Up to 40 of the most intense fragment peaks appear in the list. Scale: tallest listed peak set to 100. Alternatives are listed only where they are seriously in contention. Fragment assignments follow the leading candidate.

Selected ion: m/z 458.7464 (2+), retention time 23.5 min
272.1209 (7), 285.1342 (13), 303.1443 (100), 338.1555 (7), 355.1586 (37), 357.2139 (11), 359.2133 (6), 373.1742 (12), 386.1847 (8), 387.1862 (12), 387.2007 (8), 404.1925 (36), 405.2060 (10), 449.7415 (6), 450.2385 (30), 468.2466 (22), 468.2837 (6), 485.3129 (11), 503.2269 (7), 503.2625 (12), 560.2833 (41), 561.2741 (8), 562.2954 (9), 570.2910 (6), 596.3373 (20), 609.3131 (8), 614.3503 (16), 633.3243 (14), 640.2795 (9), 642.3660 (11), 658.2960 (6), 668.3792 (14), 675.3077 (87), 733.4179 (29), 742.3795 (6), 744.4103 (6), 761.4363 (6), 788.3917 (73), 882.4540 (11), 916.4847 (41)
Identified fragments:
303.14,y2
404.19,y3
503.26,y4
560.28,y5
675.31,y6
338.16,y6++
788.39,y7
357.21,b3
614.35,b6
285.13,y2-H2O
386.18,y3-H2O
596.34,b6-H2O
449.74,precursor-H2O++
450.24,precursor-NH3++
916.48,precursor
373.17,internal DGVT
Sequence: KLDGVTFH [secure, 99%]
PTMs: none
Formula: C42H65N11O12
Protein match: Glycine--tRNA ligase beta subunit (glyS, A0A0H3C804)
Precursor neutral mass: 915.478 Da
Peptide ends: one end was not made by the enzyme
Order taken from the database: F7-H8

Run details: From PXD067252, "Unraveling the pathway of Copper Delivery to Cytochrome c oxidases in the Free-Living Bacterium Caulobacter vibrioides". Species sampled: Caulobacter vibrioides NA1000. Sample details: strain: NA1000; material: whole cells. The peptides result from digestion with trypsin. MS instrument: timsTOF Pro.